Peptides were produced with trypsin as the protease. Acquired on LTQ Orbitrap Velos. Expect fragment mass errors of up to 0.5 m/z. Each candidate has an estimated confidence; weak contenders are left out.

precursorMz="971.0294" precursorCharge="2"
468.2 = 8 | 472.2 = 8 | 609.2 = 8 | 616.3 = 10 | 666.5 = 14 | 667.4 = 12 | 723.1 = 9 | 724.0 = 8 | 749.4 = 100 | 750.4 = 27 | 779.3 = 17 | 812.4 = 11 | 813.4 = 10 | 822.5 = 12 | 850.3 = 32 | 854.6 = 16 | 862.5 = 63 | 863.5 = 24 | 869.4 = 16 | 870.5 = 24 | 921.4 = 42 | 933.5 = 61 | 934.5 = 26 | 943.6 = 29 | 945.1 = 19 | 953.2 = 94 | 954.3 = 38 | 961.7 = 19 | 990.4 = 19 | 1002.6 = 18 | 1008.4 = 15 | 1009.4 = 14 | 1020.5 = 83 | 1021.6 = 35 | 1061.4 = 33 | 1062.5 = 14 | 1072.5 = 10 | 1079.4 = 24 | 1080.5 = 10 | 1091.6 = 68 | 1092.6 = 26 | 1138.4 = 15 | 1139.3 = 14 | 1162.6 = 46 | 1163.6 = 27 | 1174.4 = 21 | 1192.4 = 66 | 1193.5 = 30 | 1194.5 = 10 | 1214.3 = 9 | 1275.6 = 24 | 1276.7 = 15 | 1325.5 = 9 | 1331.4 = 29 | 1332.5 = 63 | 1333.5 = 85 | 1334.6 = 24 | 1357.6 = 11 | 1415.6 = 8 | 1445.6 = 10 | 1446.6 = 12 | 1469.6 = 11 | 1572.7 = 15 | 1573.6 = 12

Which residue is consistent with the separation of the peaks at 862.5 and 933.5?
gap=71.0; residue=alanine (A); residue mass=71.0

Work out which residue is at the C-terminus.
That is lysine (K).

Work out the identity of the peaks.
y4 468.2 | y7 +PAL 749.4 | y8 +L 862.5 | y9 +A 933.5 | y10 +S 1020.5 | y11 +A 1091.6 | y12 +A 1162.6 | y13 +L 1275.6 | b7 779.3 | b8 +A 850.3 | b9 +A 921.4 | b10 +S 1008.4 | b11 +A 1079.4 | b12 +L 1192.4 | b16 1572.7 | y15-H2O 1415.6 | b10-H2O 990.4 | b11-H2O 1061.4 | b12-H2O 1174.4 | y7 13C 750.4 | y8 13C 863.5 | y9 13C 934.5 | y10 13C 1021.6 | b11-H2O 13C 1062.5 | b11 13C 1080.5 | y11 13C 1092.6 | y12 13C 1163.6 | b12 13C 1193.5 | y13 13C 1276.7 | b16 13C 1573.6

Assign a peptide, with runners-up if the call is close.
YAIC[+57.0215]SALAASALPALVMSK[+4.0251] - very strong, 99%

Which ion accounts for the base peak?
m/z 749.4, ion y7, the last 7 residues (PALVMSK), charge 1+.